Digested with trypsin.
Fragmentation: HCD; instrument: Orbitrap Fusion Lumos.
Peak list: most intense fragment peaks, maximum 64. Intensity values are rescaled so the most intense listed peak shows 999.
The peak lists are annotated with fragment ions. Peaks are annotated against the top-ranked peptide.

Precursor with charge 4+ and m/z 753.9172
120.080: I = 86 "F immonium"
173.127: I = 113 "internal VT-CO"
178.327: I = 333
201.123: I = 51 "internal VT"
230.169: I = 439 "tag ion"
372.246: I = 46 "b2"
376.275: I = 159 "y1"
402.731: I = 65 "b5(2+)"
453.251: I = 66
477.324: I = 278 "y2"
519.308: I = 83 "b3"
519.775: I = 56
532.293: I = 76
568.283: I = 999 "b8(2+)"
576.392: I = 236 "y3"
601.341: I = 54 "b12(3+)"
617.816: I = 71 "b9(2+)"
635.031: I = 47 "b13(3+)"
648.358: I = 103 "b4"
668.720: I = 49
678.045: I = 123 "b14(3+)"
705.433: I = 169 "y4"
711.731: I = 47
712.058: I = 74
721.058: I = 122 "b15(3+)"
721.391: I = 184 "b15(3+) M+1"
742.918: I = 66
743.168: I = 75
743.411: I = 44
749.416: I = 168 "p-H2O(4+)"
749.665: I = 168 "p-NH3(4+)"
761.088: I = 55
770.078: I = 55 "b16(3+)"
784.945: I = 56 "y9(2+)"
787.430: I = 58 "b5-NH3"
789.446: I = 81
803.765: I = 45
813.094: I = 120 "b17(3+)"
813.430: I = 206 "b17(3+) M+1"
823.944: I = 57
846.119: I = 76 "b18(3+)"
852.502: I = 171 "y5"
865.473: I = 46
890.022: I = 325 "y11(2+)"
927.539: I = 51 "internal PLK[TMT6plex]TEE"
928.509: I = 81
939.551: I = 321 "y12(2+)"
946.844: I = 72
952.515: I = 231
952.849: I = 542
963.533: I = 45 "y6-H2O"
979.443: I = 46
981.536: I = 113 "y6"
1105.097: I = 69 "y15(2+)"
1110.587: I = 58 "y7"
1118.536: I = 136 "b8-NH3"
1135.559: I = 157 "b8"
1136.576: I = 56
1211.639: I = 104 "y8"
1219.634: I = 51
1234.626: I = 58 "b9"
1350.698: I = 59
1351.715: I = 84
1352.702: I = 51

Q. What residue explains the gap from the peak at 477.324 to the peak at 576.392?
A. The gap comes to 99.068. The residue that fits is valine (V), residue mass 99.068.

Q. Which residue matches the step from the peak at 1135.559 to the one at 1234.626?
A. The distance between the peaks is 99.067, which fits the residue mass of valine (V), 99.068.

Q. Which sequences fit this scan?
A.
- [TMT6plex]-AAFERESDVPLK[TMT6plex]TEEFEVTK[TMT6plex] 0.99